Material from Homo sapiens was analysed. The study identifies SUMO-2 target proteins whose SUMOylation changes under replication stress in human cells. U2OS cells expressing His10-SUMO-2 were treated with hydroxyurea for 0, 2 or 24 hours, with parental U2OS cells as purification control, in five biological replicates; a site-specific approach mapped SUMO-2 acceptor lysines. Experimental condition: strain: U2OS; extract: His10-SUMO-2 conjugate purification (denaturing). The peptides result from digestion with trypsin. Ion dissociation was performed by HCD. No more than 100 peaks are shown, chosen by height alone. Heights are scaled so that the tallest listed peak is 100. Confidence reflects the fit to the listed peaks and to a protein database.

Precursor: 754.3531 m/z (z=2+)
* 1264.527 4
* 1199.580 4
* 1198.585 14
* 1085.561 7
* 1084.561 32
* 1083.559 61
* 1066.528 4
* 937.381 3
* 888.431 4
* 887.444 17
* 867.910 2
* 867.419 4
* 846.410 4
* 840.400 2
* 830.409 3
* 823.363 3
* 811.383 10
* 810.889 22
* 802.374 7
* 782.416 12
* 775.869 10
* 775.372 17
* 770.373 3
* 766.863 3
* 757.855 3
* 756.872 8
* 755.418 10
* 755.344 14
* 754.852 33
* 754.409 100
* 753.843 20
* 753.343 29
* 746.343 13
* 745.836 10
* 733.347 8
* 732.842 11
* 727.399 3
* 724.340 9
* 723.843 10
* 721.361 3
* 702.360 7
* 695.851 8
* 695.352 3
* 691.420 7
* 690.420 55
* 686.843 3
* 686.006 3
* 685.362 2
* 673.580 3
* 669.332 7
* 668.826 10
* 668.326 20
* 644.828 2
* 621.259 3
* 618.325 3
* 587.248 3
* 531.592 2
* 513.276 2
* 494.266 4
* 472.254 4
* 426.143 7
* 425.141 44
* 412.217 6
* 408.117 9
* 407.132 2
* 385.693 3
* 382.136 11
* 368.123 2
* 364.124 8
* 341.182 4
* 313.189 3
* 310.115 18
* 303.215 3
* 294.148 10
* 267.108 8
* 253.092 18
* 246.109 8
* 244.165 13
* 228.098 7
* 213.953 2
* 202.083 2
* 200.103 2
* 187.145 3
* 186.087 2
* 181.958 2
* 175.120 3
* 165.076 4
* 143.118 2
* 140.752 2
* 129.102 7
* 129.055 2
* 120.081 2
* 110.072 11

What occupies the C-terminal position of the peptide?
It is lysine (K).

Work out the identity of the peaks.
244.165 y2 +PK, 472.254 y4 +NN, 702.360 y6 +MV, 830.409 y7 +Q, 887.444 y8 +G, 1083.559 y10 +PV, 1198.585 y11 +D, 668.326 y12^2 +H, 310.115 b2 +[Carbamyl]-EH, 425.141 b3 +D, 621.259 b5 +PV, 937.381 b8 +GQM, 1264.527 b11 +VNN, 129.102 y1-H2O, 341.182 y3-NH3, 1066.528 y10-NH3, 407.132 b3-H2O, 745.836 precursor-NH3^2, 186.087 int(GQ), 253.092 int(HD), 110.072 imm H, 426.143 b3 13C, 668.826 y12^2 13C, 669.332 y12^2 13C2, 746.343 precursor-NH3^2 13C, 1084.561 y10 13C, 1085.561 y10 13C2, 1199.580 y11 13C

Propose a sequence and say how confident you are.
- [Carbamyl]-EHDPVGQMVNNPK (prob. 0.99)

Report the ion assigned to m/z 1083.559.
The peak at m/z 1083.559 belongs to y10, i.e. the last 10 residues (PVGQMVNNPK), charge 1+.

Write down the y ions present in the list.
y2, y4, y6, y7, y8, y10, y11 and y12.